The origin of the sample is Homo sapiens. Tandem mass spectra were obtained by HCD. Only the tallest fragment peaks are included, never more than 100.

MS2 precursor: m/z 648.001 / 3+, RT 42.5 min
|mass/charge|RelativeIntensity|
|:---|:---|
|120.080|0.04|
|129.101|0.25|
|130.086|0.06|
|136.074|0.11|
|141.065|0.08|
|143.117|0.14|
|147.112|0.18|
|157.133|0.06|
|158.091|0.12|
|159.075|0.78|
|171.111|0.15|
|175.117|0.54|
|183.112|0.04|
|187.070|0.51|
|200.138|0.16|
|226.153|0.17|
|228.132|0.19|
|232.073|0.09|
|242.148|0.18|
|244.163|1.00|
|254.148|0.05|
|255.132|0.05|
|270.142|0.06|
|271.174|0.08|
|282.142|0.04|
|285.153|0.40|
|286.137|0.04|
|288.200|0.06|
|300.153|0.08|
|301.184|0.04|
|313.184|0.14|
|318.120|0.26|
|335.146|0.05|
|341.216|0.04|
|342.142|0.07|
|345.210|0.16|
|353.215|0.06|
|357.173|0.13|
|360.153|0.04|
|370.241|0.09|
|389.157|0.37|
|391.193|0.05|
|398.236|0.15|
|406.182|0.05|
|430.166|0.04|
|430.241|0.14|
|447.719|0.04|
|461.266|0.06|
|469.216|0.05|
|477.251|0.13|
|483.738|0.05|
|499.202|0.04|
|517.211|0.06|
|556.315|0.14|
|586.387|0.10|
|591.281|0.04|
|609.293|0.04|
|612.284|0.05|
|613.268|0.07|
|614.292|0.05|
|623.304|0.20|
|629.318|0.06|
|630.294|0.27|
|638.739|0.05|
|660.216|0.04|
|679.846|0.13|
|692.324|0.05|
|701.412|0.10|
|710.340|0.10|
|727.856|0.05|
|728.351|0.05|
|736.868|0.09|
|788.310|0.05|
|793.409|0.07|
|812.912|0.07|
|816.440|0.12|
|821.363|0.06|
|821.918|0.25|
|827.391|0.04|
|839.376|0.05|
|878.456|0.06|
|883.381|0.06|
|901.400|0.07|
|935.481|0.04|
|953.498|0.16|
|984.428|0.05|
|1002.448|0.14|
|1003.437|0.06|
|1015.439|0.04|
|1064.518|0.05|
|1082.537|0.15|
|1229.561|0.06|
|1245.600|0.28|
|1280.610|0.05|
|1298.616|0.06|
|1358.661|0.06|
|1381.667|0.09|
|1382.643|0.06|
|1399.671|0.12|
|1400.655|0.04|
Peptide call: DALGLNIYEHDDKLTPK, confident
PTMs: none
Calculated monoisotopic mass: 1940.9844 Da
Share of listed intensity explained: 59%
Species: Homo sapiens
Fragment ions: 129.10 (y(1)-H2O), 130.09 (y(1)-NH3), 136.07 (immonium Y), 143.12 (internal-LG-CO), 147.11 (y(1)), 159.08 (a(2)), 171.11 (internal-LG), 187.07 (b(2)), 200.14 (internal-LN-CO), 226.15 (y(2)-H2O), 228.13 (internal-LN), 242.15 (internal-ALG), 244.16 (y(2)), 282.14 (b(3)-H2O), 285.15 (internal-GLN), 300.15 (b(3)), 341.22 (internal-LNI), 345.21 (y(3)), 357.17 (b(4)), 391.19 (internal-NIY), 398.24 (internal-LGLN), 430.17 (internal-YEH), 477.25 (y(8)++), 586.39 (y(5)), 612.28 (b(11)-H2O++), 614.29 (y(10)-H2O++), 623.30 (y(10)++), 679.85 (y(11)++), 701.41 (y(6)), 727.86 (y(12)-H2O++), 728.35 (y(12)-NH3++), 736.87 (y(12)++), 793.41 (y(13)++), 812.91 (y(14)-H2O++), 816.44 (y(7)), 821.92 (y(14)++), 878.46 (y(15)++), 935.48 (y(8)-H2O), 953.50 (y(8)), 1082.54 (y(9)), 1245.60 (y(10))